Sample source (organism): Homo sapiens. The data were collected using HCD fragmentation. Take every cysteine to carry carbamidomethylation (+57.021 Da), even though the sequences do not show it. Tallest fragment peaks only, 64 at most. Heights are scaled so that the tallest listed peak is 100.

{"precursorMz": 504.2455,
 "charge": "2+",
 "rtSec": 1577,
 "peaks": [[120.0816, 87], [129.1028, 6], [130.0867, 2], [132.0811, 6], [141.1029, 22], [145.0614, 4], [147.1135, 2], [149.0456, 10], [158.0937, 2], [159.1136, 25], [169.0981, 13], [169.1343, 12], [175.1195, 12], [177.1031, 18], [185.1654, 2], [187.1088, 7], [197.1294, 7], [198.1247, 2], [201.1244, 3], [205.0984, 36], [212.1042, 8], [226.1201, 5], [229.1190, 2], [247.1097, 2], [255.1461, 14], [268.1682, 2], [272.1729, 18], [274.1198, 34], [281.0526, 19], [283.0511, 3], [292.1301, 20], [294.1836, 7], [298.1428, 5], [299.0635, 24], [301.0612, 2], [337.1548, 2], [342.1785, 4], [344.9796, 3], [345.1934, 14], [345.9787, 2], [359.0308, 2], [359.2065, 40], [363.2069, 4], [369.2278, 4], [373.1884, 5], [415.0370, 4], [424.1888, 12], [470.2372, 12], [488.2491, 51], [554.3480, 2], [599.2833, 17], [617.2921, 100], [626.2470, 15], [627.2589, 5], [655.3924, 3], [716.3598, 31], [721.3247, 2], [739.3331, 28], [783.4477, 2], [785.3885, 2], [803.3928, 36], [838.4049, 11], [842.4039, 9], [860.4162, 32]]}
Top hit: FGSVEESPR (prob. 99%)
PTMs: none; Chemical formula: C43H66N12O16; Mass error: +4.4 ppm; Share of listed intensity explained: 71%; Bonds covered: 8 of 8; Protein match: Outer dense fiber protein 4 (ODF4, Q2M2E3); Residues: 225-233; Species: Homo sapiens; Measured neutral mass: 1006.476 Da; Residues whose order the peaks leave open: none
Matched peaks:
| m/z | ion |
|---|---|
| 120.0816 | imm(F) |
| 145.0614 | internal GS |
| 158.0937 | y1-NH3+ |
| 159.1136 | internal SV-CO |
| 169.0981 | internal SV-H2O |
| 175.1195 | y1+ |
| 177.1031 | a2+ |
| 187.1088 | internal SV |
| 201.1244 | internal VE-CO |
| 205.0984 | b2+ |
| 229.1190 | internal VE |
| 255.1461 | y2-NH3+ |
| 272.1729 | y2+ |
| 274.1198 | b3-H2O+ |
| 292.1301 | b3+ |
| 342.1785 | y3-NH3+ |
| 359.2065 | y3+ |
| 373.1884 | b4-H2O+ |
| 470.2372 | y4-H2O+ |
| 488.2491 | y4+ |
| 599.2833 | y5-H2O+ |
| 617.2921 | y5+ |
| 716.3598 | y6+ |
| 785.3885 | y7-H2O+ |
| 803.3928 | y7+ |
| 842.4039 | y8-H2O+ |
| 860.4162 | y8+ |